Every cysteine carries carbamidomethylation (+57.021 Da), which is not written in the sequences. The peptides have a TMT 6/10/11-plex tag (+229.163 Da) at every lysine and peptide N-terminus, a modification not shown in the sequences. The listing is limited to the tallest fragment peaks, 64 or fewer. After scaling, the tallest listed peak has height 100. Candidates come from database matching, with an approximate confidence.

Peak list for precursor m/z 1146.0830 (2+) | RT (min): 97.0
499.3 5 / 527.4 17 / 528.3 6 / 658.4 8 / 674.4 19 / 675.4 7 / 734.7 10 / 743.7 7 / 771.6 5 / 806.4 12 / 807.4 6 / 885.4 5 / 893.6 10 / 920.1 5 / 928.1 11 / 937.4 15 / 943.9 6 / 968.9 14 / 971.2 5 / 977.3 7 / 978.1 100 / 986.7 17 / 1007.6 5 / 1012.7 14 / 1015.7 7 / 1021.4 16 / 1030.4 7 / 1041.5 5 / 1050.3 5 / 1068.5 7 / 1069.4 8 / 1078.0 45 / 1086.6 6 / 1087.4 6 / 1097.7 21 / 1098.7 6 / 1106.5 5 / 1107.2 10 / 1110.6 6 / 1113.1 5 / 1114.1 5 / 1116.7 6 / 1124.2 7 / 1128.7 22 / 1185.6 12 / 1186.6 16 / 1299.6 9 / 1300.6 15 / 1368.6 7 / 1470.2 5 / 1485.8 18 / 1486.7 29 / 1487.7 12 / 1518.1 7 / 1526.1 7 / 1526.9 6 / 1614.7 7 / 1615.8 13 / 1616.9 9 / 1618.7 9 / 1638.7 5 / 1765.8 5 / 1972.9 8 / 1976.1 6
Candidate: SPIFGPEEVNSVEGNSVSIT [high]
Formula: C97[13C]4H160N23[15N]O36
Theoretical neutral mass: 2290.1532 Da
Matched intensity: 20%
Protein match: Polymeric immunoglobulin receptor (PIGR, P01833)
Residues: 20-39
Organism: Homo sapiens
Precursor neutral mass: 2290.151 Da
Termini: one end was not made by the enzyme
Ion assignments:
| m/z | ion |
|---|---|
| 806.4 | y_8 |
| 1106.5 | y_11 |
| 527.4 | b_3 |
| 674.4 | b_4 |
| 1086.6 | b_8 |
| 1185.6 | b_9 |
| 1299.6 | b_10 |
| 1485.8 | b_12 |
| 1614.7 | b_13 |
| 1068.5 | b_8-H2O |
| 1368.6 | b_11-H2O |
| 499.3 | a_3 |
| 528.3 | b_3 M+1 |
| 675.4 | b_4 M+1 |
| 807.4 | y_8 M+1 |

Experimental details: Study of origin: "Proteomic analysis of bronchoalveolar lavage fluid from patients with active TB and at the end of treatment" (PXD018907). The sample originates from Homo sapiens. Sample details: material: bronchoalveolar lavage fluid supernatant; mixed groups: active TB pretreatment and end of treatment in one TMT set; extract: albumin and IgG depleted, C18 StageTip fractionated peptides; fraction: fraction 4. Protein cleavage by trypsin. Spectra from Orbitrap Fusion Lumos, fragmentation method CID. MS2 resolution: low (0.5 m/z tolerance).